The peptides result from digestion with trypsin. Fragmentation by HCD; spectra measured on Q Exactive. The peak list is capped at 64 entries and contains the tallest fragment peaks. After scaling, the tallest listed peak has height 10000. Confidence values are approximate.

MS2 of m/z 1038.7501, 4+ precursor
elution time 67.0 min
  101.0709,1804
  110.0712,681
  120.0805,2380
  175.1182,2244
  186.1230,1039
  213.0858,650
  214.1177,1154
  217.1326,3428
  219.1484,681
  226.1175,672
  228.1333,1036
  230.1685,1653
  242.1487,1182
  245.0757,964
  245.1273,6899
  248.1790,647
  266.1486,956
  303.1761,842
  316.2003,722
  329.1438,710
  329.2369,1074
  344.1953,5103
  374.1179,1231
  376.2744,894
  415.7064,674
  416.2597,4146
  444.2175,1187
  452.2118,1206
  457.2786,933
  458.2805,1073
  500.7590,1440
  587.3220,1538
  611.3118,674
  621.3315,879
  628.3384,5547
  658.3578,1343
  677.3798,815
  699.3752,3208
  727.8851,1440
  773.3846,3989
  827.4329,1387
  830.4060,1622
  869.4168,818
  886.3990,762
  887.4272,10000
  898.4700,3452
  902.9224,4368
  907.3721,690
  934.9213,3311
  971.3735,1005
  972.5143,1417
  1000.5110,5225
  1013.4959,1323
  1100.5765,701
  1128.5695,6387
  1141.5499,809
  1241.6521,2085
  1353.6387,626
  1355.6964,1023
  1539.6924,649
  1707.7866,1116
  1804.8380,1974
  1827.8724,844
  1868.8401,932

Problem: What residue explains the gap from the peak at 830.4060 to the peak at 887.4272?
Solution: For a gap of 57.0212, the match is glycine (G), with residue mass 57.0215.

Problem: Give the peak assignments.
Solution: 887.4272 -> b7, 245.1273 -> int(PF), 1128.5695 -> b9, 628.3384 -> y5, 1000.5110 -> b8, 344.1953 -> int(PFV), 902.9224 -> y17-CH4SO^2+, 416.2597 -> y3, 773.3846 -> b5, 898.4700 -> y8, 217.1326 -> int(PF-CO), 934.9213 -> y17^2+, 699.3752 -> y6, 120.0805 -> imm(F), 175.1182 -> y1, 1241.6521 -> b10, 1804.8380 -> y17-CH4SO, 101.0709 -> imm(Q), 230.1685 -> tag ion, 830.4060 -> b6, 587.3220 -> b3, 972.5143 -> a8, 827.4329 -> y7, 658.3578 -> b4, 1013.4959 -> y9, 374.1179 -> int(DEE), 452.2118 -> int(PPAGE), 242.1487 -> int(LQ), 214.1177 -> int(NV), 1707.7866 -> y16-CH4SO, 329.2369 -> b1, 458.2805 -> b2, 186.1230 -> int(NV-CO), 228.1333 -> int(IN), 1355.6964 -> b11, 245.0757 -> int(DE), 266.1486 -> y4^2+, 457.2786 -> int(PFVL), 1868.8401 -> y17, 1827.8724 -> b15, 303.1761 -> y2, 869.4168 -> b7-H2O, 1141.5499 -> y10, 886.3990 -> y16^2+, 329.1438 -> int(NVD), 1100.5765 -> a9, 611.3118 -> y5-NH3, 226.1175 -> int(PAG), 213.0858 -> int(PD), 1539.6924 -> y14-CH4SO, 1353.6387 -> y12-CH4SO

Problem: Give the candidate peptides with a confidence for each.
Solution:
#1 (tmt)-VEEADGGLQINVDEEPFVLPPAGEM(ox)EQDAQAPDLQR | high, 99%